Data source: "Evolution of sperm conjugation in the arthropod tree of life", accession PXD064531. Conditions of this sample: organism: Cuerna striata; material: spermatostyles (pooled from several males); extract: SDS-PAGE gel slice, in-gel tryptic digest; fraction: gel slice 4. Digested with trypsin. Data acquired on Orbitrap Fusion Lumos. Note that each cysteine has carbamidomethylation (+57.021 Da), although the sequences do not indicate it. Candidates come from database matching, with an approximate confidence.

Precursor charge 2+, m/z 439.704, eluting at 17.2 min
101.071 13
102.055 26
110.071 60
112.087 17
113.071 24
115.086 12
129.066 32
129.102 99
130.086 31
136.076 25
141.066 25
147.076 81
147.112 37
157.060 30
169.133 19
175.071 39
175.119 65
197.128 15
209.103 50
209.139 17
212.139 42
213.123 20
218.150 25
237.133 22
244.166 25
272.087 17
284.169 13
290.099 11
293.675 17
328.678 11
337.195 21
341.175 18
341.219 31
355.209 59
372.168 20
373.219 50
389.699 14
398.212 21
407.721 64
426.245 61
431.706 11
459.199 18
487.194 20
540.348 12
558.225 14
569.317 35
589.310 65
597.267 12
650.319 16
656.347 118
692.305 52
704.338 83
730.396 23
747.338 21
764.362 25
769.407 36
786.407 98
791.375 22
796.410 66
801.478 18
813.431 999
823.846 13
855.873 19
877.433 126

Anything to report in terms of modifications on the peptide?
No modification to report.

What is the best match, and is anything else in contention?
SSDYAHAK
Probability correct: 99%

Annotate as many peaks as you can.
ion	m/z
Imm-H	110.071
y1-H2O	129.102
y1-NH3	130.086
Imm-Y	136.076
a2	147.076
y1	147.112
b2-H2O	157.060
b2	175.071
y2	218.150
b3-H2O	272.087
b3	290.099
y3	355.209
internal-YAH	372.168
y4	426.245
internal-DYAH	487.194
y5	589.310
y6	704.338
y7	791.375

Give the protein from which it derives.
Uncharacterized protein (g.20466, A0A1B6F4J5, Cuerna arida), residues 25 to 32.

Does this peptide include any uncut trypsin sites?
Zero.

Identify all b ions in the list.
b2 and b3.